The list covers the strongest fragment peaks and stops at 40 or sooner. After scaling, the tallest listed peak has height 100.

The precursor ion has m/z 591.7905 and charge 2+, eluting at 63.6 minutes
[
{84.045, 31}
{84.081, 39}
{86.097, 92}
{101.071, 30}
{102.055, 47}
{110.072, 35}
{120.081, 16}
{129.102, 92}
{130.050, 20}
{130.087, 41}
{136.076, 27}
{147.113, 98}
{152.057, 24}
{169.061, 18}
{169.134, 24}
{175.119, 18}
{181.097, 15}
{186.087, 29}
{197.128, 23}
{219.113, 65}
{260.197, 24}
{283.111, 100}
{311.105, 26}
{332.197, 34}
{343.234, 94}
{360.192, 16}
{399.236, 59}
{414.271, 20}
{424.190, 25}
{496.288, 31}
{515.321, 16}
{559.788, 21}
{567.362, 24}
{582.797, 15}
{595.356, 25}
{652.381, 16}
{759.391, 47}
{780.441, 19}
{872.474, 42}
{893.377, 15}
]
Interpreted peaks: y1 +K (147.11); y3 +PV (343.23); y4 +A (414.27); y5 +T (515.32); y7 +DE (759.39); y8 +L (872.47); b2 +M(ox)Y (311.11); b3 +L (424.19); y1-H2O (129.10); y1-NH3 (130.09); b3-CH4SO (360.19); a2 (283.11); precursor-CH4SO²⁺ (559.79); int PV-CO (169.13); int PV (197.13); imm(E-H2O) (84.05); imm(K-NH3) (84.08); imm(L/I) (86.10); imm(E) (102.06); imm(Y) (136.08)
Proposed sequence: M(ox)YLDETAPVK, 99%
Mods: oxidation on M1; Matched intensity: 63%; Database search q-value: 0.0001; Protein match: Aspartate aminotransferase, cytoplasmic (got-1.2, Q22067); Location: 21-30; Neutral mass: 1181.566 Da

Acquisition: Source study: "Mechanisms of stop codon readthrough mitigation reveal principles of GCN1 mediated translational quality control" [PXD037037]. Species in the dataset: Caenorhabditis elegans and Homo sapiens. Cleavage enzyme: trypsin. The peptide ions were fragmented by HCD; the mass spectrometer was Q Exactive HF.